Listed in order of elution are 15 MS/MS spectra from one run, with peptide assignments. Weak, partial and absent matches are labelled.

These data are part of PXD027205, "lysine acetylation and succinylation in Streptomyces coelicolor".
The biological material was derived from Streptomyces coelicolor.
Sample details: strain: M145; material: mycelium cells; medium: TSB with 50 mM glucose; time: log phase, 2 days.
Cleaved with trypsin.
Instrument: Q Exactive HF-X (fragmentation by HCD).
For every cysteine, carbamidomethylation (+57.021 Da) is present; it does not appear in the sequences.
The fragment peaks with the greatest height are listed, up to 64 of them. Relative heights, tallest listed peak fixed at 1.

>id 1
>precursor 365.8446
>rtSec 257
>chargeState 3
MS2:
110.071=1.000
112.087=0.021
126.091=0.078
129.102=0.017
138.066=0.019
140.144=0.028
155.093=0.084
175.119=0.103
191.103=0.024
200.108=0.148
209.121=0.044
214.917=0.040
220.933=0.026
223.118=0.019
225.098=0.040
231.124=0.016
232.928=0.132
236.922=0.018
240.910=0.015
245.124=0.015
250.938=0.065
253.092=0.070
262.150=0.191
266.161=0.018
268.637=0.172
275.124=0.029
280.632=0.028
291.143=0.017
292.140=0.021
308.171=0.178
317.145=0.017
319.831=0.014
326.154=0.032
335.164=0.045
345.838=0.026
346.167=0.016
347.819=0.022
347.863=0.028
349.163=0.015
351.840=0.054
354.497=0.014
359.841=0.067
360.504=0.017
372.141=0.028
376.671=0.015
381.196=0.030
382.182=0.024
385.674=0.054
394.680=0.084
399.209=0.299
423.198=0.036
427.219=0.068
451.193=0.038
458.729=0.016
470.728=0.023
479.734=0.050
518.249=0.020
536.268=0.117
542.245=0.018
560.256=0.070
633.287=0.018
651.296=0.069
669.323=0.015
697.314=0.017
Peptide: HK[Acetyl]HDHHSR (99%)
Elemental formula: C45H66N20O13
Stretches of unproven order: none
Peak labels:
110.071: imm(H)
112.087: imm(R-NH3)
126.091: imm(K(ac)-NH3)
175.119: y1
191.103: y3-H2O^2
200.108: y3^2
223.118: b3^2
225.098: HS internal
245.124: y2-NH3
253.092: HD internal
262.150: y2
268.637: y4^2
275.124: HH internal
280.632: b4^2
291.143: b2-NH3
308.171: b2
317.145: y5-H2O^2
326.154: y5^2
349.163: b5^2
359.841: parent-H2O^3
381.196: y3-H2O
382.182: y3-NH3
385.674: y6-H2O^2
394.680: y6^2
399.209: y3
423.198: K[Acetyl]HD internal
427.219: b3-H2O
470.728: y7-H2O^2
479.734: y7^2
536.268: y4
542.245: b4-H2O
560.256: b4
633.287: y5-H2O
651.296: y5
669.323: a5
697.314: b5

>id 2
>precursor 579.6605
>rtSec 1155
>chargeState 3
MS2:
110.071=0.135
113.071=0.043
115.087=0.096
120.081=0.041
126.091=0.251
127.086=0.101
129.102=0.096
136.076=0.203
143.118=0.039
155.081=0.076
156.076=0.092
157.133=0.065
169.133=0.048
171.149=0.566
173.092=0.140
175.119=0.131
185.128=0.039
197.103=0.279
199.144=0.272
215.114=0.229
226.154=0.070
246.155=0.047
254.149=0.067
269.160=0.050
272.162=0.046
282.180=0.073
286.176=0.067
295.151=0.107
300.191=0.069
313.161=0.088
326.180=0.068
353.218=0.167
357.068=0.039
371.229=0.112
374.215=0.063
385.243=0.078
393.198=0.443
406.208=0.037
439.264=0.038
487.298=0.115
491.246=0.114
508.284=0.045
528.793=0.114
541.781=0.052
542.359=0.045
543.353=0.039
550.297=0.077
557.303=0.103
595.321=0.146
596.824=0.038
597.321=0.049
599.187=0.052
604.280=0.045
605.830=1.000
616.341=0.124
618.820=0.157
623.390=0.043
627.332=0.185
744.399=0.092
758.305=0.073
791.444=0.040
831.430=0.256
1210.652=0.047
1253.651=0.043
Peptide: VVTAIPGPK[Carbamyl]SQELQAR (75%); alternatively other (25%)
Peak labels:
171.149: a2
175.119: y1
199.144: b2
246.155: y2
254.149: VTA-H2O internal
272.162: VTA internal
282.180: b3-H2O
286.176: TAI internal
300.191: b3
326.180: GPK[Carbamyl] internal
353.218: b4-H2O
371.229: b4
374.215: y3
385.243: VTAI internal
487.298: y4
541.781: y9-NH3^2
550.297: y9^2
616.341: y5
618.820: y11-NH3^2
627.332: y11^2
744.399: y6
831.430: y7
1253.651: y11

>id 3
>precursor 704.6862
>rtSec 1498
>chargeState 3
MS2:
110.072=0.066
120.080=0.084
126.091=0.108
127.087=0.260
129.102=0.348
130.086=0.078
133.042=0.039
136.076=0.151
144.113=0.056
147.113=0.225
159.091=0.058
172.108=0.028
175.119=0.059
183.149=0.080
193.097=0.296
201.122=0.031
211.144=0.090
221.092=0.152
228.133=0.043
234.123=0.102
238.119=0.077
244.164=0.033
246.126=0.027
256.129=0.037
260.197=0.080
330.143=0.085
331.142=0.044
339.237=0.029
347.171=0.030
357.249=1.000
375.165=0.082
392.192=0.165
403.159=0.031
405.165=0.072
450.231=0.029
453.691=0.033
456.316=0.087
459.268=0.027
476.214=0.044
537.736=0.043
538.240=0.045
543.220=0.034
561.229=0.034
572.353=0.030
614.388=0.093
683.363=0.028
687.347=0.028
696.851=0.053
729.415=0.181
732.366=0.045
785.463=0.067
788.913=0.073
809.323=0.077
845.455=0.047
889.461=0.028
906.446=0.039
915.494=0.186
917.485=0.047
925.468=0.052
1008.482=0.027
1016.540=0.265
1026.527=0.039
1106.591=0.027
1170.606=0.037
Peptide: N[Deamidated]FCIIAHIDHGK[Acetyl]STLADR via the M+1 peak (25%); alternatively KDFQGIRDAFEFDPVAEK (15%); alternatively other (60%)
Peak labels (first sequence):
110.072: imm(H)
120.080: imm(F)
126.091: imm(K(ac)-NH3)
133.042: imm(C(cam))
175.119: y1
687.347: y12-H2O^2
889.461: y8
1026.527: y9

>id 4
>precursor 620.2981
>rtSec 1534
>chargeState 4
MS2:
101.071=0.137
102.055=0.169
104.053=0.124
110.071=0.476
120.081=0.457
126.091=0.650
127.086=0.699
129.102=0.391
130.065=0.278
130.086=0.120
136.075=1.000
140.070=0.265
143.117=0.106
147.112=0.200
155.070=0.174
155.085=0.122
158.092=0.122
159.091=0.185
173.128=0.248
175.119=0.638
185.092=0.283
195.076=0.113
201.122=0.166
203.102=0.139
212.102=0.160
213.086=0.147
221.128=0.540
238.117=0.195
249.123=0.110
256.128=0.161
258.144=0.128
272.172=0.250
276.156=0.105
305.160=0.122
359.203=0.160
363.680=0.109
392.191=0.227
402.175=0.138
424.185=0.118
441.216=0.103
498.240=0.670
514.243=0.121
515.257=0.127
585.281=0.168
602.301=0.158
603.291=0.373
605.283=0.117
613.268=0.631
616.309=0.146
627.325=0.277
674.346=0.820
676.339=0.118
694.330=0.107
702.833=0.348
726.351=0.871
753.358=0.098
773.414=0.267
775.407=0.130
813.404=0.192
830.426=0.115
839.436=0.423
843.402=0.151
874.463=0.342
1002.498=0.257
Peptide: ETGK[Acetyl]TYHITPGTM[Oxidation]YLLDGHER via the M+1 peak (85%); alternatively other (15%)
Elemental formula: C108H165N29O36S
Stretches of unproven order: E1-I8, P10-M13, H19-E20
Peak labels:
102.055: a1
104.053: imm(M)
110.071: imm(H)
126.091: imm(K(ac)-NH3)
136.075: imm(Y)
143.117: imm(K(ac))
158.092: y1-NH3
175.119: y1
203.102: a2
213.086: b2-H2O
238.117: TPG-H2O internal
256.128: TPG internal
363.680: y6^2
402.175: TYH internal
441.216: y3
498.240: y4
515.257: TYHI internal
613.268: y5
702.833: y12^2
726.351: y6
753.358: y13^2
839.436: y7
1002.498: y8

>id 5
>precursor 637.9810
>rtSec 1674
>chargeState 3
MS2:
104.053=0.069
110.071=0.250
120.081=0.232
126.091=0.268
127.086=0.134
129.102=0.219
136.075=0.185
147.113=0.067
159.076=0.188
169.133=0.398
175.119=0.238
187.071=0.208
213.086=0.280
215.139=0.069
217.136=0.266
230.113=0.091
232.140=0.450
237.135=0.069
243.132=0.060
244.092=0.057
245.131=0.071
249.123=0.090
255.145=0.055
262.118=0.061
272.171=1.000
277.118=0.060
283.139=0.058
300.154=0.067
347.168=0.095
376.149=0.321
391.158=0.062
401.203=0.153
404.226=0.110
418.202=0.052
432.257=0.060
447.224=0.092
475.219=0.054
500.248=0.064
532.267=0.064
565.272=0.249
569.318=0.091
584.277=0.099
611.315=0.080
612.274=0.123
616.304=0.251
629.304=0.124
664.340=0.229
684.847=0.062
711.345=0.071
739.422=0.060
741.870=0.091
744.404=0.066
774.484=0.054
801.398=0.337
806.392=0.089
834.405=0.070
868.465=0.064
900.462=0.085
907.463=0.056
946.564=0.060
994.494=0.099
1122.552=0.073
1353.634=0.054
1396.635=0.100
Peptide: DALENFVQSYKPDAASR via the M+1 peak (99%)
Elemental formula: C83H127N23O29
Stretches of unproven order: D1-A2, P12-D13, A14-S16
Peak labels:
120.081: imm(F)
136.075: imm(Y)
159.076: a2
175.119: y1
187.071: b2
230.113: AAS internal
300.154: b3
391.158: ENF internal
404.226: y4
611.315: y11^2
616.304: y6
684.847: y12^2
741.870: y13^2
744.404: y7
806.392: y14^2
907.463: y8
994.494: y9
1122.552: y10

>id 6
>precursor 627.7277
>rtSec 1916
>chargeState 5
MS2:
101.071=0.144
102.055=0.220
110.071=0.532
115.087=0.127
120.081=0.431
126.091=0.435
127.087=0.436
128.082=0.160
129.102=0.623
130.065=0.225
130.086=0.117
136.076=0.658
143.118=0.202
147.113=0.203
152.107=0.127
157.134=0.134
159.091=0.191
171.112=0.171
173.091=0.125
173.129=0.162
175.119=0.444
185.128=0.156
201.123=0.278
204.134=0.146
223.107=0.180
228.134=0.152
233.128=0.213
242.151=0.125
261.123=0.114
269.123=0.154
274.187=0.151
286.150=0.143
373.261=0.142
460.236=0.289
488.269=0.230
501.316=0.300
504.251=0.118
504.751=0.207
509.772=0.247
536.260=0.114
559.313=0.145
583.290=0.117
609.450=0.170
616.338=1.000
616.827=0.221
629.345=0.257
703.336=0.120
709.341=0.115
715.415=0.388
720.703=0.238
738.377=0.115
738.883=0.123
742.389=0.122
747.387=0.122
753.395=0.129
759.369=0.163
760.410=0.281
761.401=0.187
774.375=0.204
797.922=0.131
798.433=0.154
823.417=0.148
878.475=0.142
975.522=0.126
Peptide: RPGNWK[Carbamyl]HVVNPFKPSWGEPYVDQVVR (20%); alternatively [Carbamyl]-RPGNWKHVVNPFKPSWGEPYVDQVVR (10%); alternatively other (70%)
Peak labels (first sequence):
101.071: imm(Q)
102.055: imm(E)
110.071: imm(H)
120.081: imm(F)
136.076: imm(Y)
159.091: imm(W)
175.119: y1
228.134: QV internal
233.128: PY-CO internal
261.123: PY internal
269.123: PGN internal
274.187: y2
373.261: y3
460.236: b7^2
488.269: y8^2
501.316: y4
509.772: b8^2
559.313: b9^2
616.338: y5
709.341: y12-NH3^2
715.415: y6
720.703: b18^3
738.377: b12^2
738.883: b12^2+i
878.475: y7
975.522: y8

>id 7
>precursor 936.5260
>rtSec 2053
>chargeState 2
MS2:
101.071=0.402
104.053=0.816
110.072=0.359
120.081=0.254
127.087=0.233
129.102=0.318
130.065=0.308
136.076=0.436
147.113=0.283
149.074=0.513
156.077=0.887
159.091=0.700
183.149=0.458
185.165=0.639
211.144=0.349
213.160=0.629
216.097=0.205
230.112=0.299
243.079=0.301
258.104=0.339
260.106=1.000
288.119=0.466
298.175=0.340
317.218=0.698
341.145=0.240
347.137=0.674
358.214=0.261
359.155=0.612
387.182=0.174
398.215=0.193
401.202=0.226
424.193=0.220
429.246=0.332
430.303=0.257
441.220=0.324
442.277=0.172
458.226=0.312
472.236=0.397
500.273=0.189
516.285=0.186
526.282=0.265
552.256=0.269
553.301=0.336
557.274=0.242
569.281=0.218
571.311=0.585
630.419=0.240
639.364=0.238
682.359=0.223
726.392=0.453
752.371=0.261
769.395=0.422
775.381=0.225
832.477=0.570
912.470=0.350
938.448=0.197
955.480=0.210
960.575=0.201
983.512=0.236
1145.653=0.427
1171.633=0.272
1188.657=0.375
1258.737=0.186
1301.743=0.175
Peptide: unassigned

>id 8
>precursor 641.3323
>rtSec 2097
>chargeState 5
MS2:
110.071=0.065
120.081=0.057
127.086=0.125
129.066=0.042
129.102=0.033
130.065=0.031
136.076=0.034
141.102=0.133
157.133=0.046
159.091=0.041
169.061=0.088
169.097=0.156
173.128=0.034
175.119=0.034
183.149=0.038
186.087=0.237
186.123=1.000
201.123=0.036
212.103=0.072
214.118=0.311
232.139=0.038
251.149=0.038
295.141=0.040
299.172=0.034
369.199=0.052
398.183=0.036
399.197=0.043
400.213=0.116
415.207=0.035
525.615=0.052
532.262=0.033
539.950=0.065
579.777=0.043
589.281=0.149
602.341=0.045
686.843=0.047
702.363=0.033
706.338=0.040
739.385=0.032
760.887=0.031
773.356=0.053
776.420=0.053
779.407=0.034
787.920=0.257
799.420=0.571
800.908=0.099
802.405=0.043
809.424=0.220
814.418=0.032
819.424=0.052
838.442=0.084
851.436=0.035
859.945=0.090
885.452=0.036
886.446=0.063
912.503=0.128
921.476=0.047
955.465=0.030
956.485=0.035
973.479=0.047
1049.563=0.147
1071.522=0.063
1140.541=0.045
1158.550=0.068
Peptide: NVGQIFRPDAADSLTPNWK[Carbamyl]HLPIGYHGR (65%); alternatively other (35%)
Peak labels:
110.071: imm(H)
120.081: imm(F)
136.076: imm(Y)
159.091: imm(W)
173.128: SL-CO internal
175.119: y1
186.087: GQ internal
186.123: a2
201.123: SL internal
212.103: PN internal
214.118: b2
232.139: y2
251.149: HL internal
299.172: GQI internal
369.199: y3
398.183: PNW internal
399.197: b4
400.213: y7^2
532.262: y4
539.950: y13^3
589.281: y5
702.363: y6
706.338: PNWK[Carbamyl]H internal
799.420: y7
800.908: y13-NH3^2
809.424: y13^2
819.424: PNWK[Carbamyl]HL internal
851.436: y14-NH3^2
859.945: y14^2
912.503: b8
1049.563: y9

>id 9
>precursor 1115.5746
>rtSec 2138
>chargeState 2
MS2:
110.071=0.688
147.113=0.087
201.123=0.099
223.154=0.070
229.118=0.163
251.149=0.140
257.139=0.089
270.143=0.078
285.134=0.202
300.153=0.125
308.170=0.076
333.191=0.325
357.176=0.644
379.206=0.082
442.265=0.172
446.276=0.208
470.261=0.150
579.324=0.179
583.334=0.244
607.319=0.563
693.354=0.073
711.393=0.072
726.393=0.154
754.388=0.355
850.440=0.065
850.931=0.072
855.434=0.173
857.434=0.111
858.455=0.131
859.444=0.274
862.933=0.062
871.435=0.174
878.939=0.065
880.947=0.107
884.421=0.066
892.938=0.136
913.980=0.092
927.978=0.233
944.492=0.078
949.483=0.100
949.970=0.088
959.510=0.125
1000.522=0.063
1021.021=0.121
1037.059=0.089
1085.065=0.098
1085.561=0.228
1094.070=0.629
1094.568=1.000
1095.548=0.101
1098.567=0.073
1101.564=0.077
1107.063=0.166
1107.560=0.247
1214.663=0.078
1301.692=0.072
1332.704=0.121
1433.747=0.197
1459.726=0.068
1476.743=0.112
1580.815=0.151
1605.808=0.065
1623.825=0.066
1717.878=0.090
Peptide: DLAGIHFTGSTK[Carbamyl]TFQHLWK (85%); alternatively other (15%)
Elemental formula: C103H152N28O28
Stretches of unproven order: D1-L2, G9-K12
Peak labels:
110.071: imm(H)
147.113: y1
201.123: a2
223.154: IH-CO internal
229.118: b2
251.149: IH internal
257.139: HF-CO internal
285.134: HF internal
300.153: b3
308.170: GIH internal
333.191: y2
357.176: b4
379.206: QHL internal
442.265: a5
446.276: y3
470.261: b5
579.324: a6
583.334: y4
607.319: b6
711.393: y5
726.393: a7
754.388: b7
855.434: b8
858.455: y6
880.947: y14^2
884.421: b16-NH3^2
892.938: b16^2
949.483: b17^2
959.510: y7
1107.063: parent-NH3^2
1107.560: parent-NH3^2+i
1459.726: y12-NH3
1605.808: y13-H2O
1623.825: y13

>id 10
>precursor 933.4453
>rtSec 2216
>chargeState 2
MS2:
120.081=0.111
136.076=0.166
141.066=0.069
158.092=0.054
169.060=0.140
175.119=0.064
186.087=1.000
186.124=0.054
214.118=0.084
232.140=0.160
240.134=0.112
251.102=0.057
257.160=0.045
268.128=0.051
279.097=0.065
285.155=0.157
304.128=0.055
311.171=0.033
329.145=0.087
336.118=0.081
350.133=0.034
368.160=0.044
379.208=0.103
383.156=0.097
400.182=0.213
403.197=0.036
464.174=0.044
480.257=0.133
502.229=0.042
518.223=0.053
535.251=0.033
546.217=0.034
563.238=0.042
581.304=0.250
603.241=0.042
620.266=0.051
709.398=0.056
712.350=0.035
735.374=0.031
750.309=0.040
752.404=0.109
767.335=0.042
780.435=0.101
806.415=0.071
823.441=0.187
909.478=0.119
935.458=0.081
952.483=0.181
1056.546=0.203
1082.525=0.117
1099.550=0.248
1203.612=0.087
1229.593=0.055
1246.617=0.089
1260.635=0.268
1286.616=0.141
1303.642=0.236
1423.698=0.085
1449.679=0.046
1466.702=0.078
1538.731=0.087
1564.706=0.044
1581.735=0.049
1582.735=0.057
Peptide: ANVDYGFFEAK[Carbamyl]TTFGR (90%)
Elemental formula: C85H120N22O26
Stretches of unproven order: A1-N2
Peak labels:
120.081: imm(F)
136.076: imm(Y)
158.092: a2
169.060: b2-NH3
175.119: y1
186.087: b2
186.124: NV-CO internal
214.118: NV internal
232.140: y2
251.102: DY-CO internal
257.160: a3
268.128: b3-NH3
279.097: DY internal
285.155: b3
329.145: NVD internal
336.118: DYG internal
368.160: YGF internal
379.208: y3
383.156: b4-NH3
400.182: b4
480.257: y4
546.217: b5-NH3
581.304: y5
603.241: b6-NH3
620.266: b6
735.374: y6-NH3
750.309: b7-NH3
752.404: y6
767.335: b7
806.415: y7-NH3
823.441: y7
935.458: y8-NH3
952.483: y8
1082.525: y9-NH3
1099.550: y9
1229.593: y10-NH3
1246.617: y10
1286.616: y11-NH3
1303.642: y11
1449.679: y12-NH3
1466.702: y12
1564.706: y13-NH3
1581.735: y13
1582.735: y13+i

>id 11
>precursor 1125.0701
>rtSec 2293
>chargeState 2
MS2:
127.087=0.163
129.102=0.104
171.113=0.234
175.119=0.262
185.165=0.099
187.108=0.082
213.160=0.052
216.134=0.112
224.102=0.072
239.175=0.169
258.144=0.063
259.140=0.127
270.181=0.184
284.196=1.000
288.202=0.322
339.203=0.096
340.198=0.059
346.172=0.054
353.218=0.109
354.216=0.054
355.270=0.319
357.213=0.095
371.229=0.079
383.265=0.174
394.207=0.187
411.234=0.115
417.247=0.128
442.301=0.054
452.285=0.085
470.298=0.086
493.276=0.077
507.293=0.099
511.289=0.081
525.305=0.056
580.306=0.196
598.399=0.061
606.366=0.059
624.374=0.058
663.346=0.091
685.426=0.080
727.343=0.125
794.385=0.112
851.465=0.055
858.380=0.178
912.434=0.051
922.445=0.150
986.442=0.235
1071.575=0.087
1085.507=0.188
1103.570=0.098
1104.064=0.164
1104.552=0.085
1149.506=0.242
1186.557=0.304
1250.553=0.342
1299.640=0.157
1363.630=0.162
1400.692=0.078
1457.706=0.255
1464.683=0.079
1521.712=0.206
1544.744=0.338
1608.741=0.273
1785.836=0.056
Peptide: IGLVSK[Acetyl]SGTLTYQMM[Oxidation]YELR via the M+1 peak (95%)
Elemental formula: C99H162N24O31S2
Stretches of unproven order: I1-G2
Peak labels:
171.113: b2
175.119: y1
185.165: LV-CO internal
187.108: VS internal
213.160: LV internal
258.144: SK[Acetyl] internal
270.181: GLV internal
284.196: b3
288.202: y2
339.203: VSK[Acetyl]-H2O internal
355.270: a4
357.213: VSK[Acetyl] internal
383.265: b4
417.247: y3
442.301: a5
452.285: b5-H2O
470.298: b5
580.306: y4
663.346: y5-CH4SO
727.343: y5
794.385: y6-CH4SO
858.380: y6
922.445: y7-CH4SO
986.442: y7
1085.507: y8-CH4SO
1149.506: y8
1186.557: y9-CH4SO
1250.553: y9
1299.640: y10-CH4SO
1363.630: y10
1400.692: y11-CH4SO
1457.706: y12-CH4SO
1464.683: y11
1521.712: y12
1544.744: y13-CH4SO
1608.741: y13

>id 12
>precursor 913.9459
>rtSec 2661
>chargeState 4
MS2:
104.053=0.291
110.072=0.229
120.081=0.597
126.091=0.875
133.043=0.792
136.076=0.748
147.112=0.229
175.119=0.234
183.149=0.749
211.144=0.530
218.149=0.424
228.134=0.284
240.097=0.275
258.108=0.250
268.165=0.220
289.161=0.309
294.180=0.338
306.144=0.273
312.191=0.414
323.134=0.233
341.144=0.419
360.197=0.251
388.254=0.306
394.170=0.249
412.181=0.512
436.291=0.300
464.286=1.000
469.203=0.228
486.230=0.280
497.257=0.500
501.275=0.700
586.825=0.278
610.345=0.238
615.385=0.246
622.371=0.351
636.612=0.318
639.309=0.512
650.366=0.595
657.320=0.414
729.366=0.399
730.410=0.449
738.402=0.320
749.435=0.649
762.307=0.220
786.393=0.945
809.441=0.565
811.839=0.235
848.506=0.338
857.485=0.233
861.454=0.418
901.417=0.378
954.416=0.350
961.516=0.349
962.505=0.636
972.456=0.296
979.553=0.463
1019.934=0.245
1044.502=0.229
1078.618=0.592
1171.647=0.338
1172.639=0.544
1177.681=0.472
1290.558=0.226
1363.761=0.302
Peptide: EQTAGK[Acetyl]PTLIYFGYTHCPDVCPLTMN[Deamidated]NIAVAK (85%); alternatively EQTAGK[Acetyl]PTLIYFGYTHCPDVCPLTMNN[Deamidated]IAVAK (5%)
Elemental formula: C162H250N40O50S3
Stretches of unproven order: E1-Q2, T3-K6, P7-C21, P22-L23, N27-I28, A29-V30
Peak labels (first sequence):
104.053: imm(M)
110.072: imm(H)
120.081: imm(F)
126.091: imm(K(ac)-NH3)
133.043: imm(C(cam))
136.076: imm(Y)
147.112: y1
218.149: y2
240.097: b2-H2O
258.108: b2
294.180: PTL-H2O internal
312.191: PTL internal
341.144: b3-H2O
388.254: y4
412.181: b4-H2O
469.203: b5-H2O
586.825: y11^2
615.385: y6
639.309: b6-H2O
657.320: b6
730.410: y7
861.454: y8
962.505: y9
1172.639: y11

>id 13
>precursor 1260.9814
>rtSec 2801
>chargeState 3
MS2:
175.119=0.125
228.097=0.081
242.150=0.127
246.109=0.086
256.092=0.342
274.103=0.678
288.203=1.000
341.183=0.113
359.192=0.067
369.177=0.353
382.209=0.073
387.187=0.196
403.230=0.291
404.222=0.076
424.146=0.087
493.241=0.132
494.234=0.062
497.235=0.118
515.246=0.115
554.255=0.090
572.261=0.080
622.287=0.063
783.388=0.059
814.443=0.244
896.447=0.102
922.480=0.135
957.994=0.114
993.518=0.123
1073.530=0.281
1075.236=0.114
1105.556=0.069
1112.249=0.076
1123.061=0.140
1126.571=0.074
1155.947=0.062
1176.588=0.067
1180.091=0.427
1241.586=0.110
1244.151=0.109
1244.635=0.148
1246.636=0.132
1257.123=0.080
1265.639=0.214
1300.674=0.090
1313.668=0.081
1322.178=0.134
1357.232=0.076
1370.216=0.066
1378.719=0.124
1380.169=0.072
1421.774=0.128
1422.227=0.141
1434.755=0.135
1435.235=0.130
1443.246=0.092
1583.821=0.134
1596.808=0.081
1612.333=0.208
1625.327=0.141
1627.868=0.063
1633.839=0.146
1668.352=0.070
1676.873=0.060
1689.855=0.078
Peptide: DGTLQGPNLELLK[Carbamyl]NVCAATDRPVVASGGVSSLDDLR (90%)
Elemental formula: C158H266N48O57S
Stretches of unproven order: D1-T3, P7-L9, T19-D20, R21-V24, S26-D33
Peak labels:
175.119: y1
242.150: LQ internal
246.109: a3
256.092: b3-H2O
274.103: b3
288.203: y2
359.192: a4
369.177: b4-H2O
382.209: GPNL internal
387.187: b4
403.230: y3
497.235: b5-H2O
515.246: b5
554.255: b6-H2O
572.261: b6
814.443: y16^2
896.447: b9
922.480: y18^2
957.994: y19^2
993.518: y20^2
1073.530: y21^2
1105.556: y11
1123.061: y22^2
1176.588: y12
1180.091: y23^2
1244.635: b23-H2O^2
1257.123: y24-NH3^2
1265.639: y24^2
1313.668: y25-NH3^2
1322.178: y25^2
1370.216: y26-NH3^2
1378.719: y26^2
1443.246: y27^2
1596.808: y30-NH3^2
1625.327: y31-NH3^2
1627.868: y16
1633.839: y31^2
1689.855: b33^2

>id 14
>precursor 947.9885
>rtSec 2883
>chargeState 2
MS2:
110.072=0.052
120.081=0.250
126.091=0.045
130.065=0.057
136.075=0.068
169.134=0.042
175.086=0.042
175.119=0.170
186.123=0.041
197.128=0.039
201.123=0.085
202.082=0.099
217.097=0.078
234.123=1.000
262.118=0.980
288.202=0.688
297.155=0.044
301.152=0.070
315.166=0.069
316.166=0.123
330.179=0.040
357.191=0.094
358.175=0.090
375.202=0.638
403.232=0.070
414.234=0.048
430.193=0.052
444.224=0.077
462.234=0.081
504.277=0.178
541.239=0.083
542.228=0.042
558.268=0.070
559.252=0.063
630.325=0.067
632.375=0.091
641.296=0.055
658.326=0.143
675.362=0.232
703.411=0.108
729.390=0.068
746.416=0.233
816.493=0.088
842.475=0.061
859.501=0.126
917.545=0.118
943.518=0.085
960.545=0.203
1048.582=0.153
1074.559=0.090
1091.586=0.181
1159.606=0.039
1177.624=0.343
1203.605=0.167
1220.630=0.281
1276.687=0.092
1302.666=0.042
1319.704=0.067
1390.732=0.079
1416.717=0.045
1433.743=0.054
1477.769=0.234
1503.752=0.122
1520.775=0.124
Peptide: NFISNVEMTLAK[Carbamyl]TDLR (50%); alternatively other (50%)
Peak labels:
120.081: imm(F)
175.119: y1
201.123: IS internal
202.082: SN internal
234.123: a2
262.118: b2
288.202: y2
297.155: ISN-H2O internal
301.152: SNV internal
315.166: ISN internal
357.191: b3-H2O
358.175: b3-NH3
375.202: b3
403.232: y3
414.234: ISNV internal
430.193: SNVE internal
444.224: b4-H2O
462.234: b4
504.277: y4
558.268: b5-H2O
559.252: b5-NH3
729.390: y6-NH3
746.416: y6
842.475: y7-NH3
859.501: y7
943.518: y8-NH3
960.545: y8
1074.559: y9-NH3
1091.586: y9
1203.605: y10-NH3
1220.630: y10
1302.666: y11-NH3
1319.704: y11
1416.717: y12-NH3
1433.743: y12
1503.752: y13-NH3
1520.775: y13

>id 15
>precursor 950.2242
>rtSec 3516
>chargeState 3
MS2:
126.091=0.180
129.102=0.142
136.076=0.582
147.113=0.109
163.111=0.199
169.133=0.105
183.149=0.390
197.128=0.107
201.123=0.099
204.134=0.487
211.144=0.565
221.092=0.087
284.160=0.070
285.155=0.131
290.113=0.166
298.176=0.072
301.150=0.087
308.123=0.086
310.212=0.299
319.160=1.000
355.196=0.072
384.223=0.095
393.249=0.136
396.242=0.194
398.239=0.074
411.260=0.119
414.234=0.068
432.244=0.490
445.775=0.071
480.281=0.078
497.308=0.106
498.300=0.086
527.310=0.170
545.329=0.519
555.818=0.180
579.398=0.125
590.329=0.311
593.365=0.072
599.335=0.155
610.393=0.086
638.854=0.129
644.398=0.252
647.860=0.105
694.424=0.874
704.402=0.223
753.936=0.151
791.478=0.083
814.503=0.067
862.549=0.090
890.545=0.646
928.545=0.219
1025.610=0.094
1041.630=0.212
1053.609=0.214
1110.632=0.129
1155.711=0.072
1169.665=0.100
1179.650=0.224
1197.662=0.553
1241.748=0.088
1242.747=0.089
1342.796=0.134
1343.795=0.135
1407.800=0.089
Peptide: RPVIIDPVYGSPLVTSLINK[Carbamyl]VLLNGK (90%)
Elemental formula: C131H222N34O36
Stretches of unproven order: R1-I5, S16-L17, I18-N24
Peak labels:
129.102: y1-H2O
136.076: imm(Y)
147.113: y1
169.133: PV-CO internal
183.149: PL-CO internal
197.128: PV internal
201.123: VT internal
204.134: y2
211.144: PL internal
221.092: YG internal
285.155: LNG internal
290.113: YGS-H2O internal
298.176: SPL internal
301.150: y3-NH3
308.123: YGS internal
310.212: PVI internal
355.196: GSPL internal
396.242: b7^2
398.239: LLNG internal
411.260: PLVT internal
414.234: y4-NH3
445.775: b8^2
498.300: INK[Carbamyl]V internal
527.310: b9^2
555.818: b10^2
579.398: b5
590.329: b11-H2O^2
599.335: b11^2
638.854: b12-H2O^2
647.860: b12^2
694.424: b6
704.402: b13^2
753.936: b14^2
791.478: b7
862.549: a8
890.545: b8
1025.610: a9
1041.630: y9
1053.609: b9
1110.632: b10
1169.665: a11
1179.650: b11-H2O
1197.662: b11
1241.748: y11
1242.747: y11+i
1342.796: y12
1343.795: y12+i
1407.800: b13